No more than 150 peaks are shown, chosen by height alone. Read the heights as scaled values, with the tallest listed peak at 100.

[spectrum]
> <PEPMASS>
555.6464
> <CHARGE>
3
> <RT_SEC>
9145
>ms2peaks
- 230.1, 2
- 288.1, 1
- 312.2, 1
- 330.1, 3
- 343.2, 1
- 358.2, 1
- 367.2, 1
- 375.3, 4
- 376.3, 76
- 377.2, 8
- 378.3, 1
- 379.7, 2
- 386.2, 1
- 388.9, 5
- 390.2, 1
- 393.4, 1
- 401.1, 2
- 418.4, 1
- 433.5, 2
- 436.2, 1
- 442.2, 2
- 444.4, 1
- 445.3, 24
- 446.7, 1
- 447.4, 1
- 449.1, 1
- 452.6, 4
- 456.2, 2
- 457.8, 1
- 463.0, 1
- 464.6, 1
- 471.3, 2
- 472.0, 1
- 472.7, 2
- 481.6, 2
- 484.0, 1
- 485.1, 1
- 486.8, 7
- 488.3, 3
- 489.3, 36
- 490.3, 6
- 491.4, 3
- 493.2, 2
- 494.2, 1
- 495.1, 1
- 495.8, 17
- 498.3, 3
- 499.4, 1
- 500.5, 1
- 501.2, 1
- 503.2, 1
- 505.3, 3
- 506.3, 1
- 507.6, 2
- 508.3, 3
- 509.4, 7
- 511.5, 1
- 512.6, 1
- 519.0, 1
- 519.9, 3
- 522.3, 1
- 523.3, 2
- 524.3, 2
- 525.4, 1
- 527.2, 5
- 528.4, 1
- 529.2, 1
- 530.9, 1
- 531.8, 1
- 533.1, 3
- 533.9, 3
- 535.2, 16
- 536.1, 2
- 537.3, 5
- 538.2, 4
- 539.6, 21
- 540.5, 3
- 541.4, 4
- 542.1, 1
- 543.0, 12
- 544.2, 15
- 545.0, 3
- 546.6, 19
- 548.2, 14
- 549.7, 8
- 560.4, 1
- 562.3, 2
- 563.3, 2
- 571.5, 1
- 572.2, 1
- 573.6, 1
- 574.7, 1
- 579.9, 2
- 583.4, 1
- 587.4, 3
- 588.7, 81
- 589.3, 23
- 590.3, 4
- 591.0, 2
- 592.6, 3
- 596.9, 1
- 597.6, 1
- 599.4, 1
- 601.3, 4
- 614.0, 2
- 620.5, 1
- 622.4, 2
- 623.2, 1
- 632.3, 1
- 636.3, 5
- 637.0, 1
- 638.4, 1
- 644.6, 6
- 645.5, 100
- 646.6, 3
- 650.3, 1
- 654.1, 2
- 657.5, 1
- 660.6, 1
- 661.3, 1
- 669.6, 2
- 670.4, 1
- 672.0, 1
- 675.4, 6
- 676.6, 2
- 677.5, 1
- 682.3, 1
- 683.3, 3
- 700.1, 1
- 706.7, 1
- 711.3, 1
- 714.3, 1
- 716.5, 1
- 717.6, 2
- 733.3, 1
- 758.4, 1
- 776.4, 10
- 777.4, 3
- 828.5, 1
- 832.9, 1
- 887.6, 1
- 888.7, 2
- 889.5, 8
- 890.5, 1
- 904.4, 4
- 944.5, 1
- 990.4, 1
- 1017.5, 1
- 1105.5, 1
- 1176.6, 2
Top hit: [+229.1629]-C[+57.0215]TVGEITDALK[+229.1629]
Probability correct: 99%
Modifications: a TMT 6/10/11-plex tag on the N-terminus, carbamidomethylation on C1 and a TMT 6/10/11-plex tag on K11; Formula: C66[13C]8H127N15[15N]2O23S; Precursor mass error: -2.8 ppm; Bond coverage: 3 of 10; Protein match: Methylmalonyl-CoA mutase, mitochondrial (Mmut, D3ZKG1); Protein positions: 643-653; Taxon: Rattus norvegicus; Precursor neutral mass: 1663.917 Da
Peak assignments: y1 376.3, y2 489.3, y4 675.4, b7^2+ 495.8, b9^2+ 588.7, b10^2+ 645.5, b8-H2O^2+ 544.2, b10-H2O^2+ 636.3, a3 562.3, y6^2+ or b6^2+ 445.3, b5 or y5 776.4, b6 or y6 889.5, y1 13C 377.2, y2 13C 490.3, y4 13C 676.6

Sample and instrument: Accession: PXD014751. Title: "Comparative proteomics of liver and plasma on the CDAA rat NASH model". The sample originates from Rattus norvegicus. Sample conditions: strain: Han Wistar (RjHan:WI); time: 12 weeks on diet; diet: CDAA and CSAA animals mixed in one TMT plex. The protease used was trypsin. The instrument was Orbitrap Fusion Lumos, and the fragmentation method was CID. Fragment m/z values are accurate only to about 0.5.